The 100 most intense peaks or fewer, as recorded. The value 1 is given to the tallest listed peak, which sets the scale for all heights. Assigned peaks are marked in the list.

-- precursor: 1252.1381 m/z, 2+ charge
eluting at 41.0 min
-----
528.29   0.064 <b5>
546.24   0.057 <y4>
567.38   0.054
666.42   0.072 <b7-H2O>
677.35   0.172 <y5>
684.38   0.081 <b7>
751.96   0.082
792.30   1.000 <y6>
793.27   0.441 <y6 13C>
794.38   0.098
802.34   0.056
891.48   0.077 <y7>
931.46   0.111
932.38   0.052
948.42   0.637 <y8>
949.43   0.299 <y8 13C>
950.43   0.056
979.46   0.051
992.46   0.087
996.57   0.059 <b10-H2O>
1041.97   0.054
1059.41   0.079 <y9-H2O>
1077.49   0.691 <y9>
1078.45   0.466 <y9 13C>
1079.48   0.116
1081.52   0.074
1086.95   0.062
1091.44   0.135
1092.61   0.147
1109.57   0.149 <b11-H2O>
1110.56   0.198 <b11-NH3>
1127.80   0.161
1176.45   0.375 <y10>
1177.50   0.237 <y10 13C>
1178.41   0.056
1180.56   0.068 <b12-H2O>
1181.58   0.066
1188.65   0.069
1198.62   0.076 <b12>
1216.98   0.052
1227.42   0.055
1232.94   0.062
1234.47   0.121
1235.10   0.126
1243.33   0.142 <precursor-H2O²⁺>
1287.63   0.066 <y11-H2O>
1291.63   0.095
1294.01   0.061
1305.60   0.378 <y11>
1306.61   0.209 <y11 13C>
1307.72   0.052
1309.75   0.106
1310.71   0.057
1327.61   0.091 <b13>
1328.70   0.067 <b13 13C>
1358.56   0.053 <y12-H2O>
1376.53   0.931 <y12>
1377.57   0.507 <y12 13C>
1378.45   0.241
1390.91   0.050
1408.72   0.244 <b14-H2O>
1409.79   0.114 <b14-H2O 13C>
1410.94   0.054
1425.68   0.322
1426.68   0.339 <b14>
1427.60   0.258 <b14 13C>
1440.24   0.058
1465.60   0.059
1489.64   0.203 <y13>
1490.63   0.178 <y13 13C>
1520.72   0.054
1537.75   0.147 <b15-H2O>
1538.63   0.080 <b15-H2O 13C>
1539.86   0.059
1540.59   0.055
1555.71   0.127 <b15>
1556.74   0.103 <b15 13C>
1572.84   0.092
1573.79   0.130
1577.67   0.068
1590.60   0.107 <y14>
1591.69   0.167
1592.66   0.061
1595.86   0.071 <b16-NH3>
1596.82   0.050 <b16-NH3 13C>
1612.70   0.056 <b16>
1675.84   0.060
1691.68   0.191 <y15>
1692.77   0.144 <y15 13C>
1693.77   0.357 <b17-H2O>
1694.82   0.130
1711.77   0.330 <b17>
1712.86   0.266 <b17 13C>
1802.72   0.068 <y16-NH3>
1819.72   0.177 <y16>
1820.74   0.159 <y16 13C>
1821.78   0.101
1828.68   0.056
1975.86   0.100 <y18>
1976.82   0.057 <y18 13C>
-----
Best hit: VTVIDGVQTTIAEVEGVDMEELR
Confidence: confident, 99%
Lower-ranked matches: n/a
Mods: none | Mass error: +3.7 ppm | Share of listed intensity explained: 74% | Bonds covered: 14 of 22 | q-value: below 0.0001 | From protein: Alanine--tRNA ligase (alaS, A0AAC9QT51) | Residues: 767-789 | Precursor neutral mass: 2502.262 Da | Residues the ladder does not order: V1-D5, G6-V7, E20-R23

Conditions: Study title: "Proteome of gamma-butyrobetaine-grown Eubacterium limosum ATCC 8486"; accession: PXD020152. The sample was obtained from Eubacterium limosum. Digestion enzyme: trypsin. What were the spectra measured on? Orbitrap Fusion. Fragment masses are of low resolution, good to about 0.5 m/z.